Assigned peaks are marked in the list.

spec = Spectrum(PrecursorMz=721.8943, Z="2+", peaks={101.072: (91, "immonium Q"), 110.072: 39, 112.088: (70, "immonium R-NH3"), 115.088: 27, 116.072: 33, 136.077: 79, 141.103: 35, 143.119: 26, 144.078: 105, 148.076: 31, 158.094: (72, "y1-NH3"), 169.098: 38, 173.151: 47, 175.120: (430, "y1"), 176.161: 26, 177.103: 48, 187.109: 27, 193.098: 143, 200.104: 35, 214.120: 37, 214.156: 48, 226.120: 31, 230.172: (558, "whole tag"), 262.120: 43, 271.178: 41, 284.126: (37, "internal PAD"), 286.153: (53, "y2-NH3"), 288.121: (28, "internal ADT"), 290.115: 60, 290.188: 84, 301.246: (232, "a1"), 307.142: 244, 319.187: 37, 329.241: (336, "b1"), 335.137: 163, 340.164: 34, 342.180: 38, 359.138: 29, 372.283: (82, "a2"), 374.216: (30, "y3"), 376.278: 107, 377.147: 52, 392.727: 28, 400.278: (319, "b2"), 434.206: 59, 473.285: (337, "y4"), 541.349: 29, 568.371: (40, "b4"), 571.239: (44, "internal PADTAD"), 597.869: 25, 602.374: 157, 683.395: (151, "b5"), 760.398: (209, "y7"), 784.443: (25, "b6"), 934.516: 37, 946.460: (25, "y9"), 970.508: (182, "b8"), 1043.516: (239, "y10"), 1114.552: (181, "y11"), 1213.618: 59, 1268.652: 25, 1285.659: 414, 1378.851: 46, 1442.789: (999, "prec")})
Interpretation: [TMT6plex]-VAPADTADVAQR
Confidence in the match: firm
Elemental formula: C58[13C]4H104N17[15N]O21; Monoisotopic mass: 1441.7728 Da; Mass error: +0.9 ppm; Cleavages seen: 9 of 11; Neutral mass: 1441.774 Da

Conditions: Organism: Cupriavidus necator H16. Conditions of this sample: strain: H16; material: cells. The proteins underwent trypsin digestion. Spectra were acquired on Q Exactive. Fragment peaks have been charge-reduced to 1+ wherever their charge could be determined.